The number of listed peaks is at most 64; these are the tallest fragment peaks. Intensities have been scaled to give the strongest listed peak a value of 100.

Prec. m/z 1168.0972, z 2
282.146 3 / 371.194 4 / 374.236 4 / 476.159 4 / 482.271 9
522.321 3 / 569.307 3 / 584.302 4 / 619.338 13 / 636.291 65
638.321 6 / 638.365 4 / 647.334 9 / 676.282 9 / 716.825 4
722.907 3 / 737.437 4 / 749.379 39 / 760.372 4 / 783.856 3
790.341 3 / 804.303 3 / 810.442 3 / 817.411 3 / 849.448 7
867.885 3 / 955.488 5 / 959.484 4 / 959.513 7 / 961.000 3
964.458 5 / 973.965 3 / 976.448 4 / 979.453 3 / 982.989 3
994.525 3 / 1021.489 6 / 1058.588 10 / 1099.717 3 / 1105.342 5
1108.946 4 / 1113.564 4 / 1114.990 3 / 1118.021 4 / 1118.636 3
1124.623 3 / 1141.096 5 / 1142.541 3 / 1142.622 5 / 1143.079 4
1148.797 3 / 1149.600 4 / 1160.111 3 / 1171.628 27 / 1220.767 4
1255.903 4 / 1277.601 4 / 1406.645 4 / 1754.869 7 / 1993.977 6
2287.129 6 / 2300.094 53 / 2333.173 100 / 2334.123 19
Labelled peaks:
  636.291 y5
  749.379 y6
  1058.588 y9
  982.989 y17²⁺
  371.194 b3
  647.334 b5
  964.458 b8
  1021.489 b9
  1277.601 b11
  817.411 b7-H2O
Peptide matches:
1. ELQLYSTEGQQPLVLPGFC(cam)R (confidence 0.90)
Modifications: carbamidomethylation on C19
Explained intensity: 26%
Cleavages seen: 7 of 19
Source protein: Next to BRCA1 gene 1 protein (Nbr1, P97432)
Organism: Mus musculus
Measured neutral mass: 2334.180 Da

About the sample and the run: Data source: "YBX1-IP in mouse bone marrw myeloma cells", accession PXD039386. Sample species: Mus musculus. Enzyme used for proteolysis: trypsin. The fragmentation method was CID, and the measurements were made on Q Exactive HF.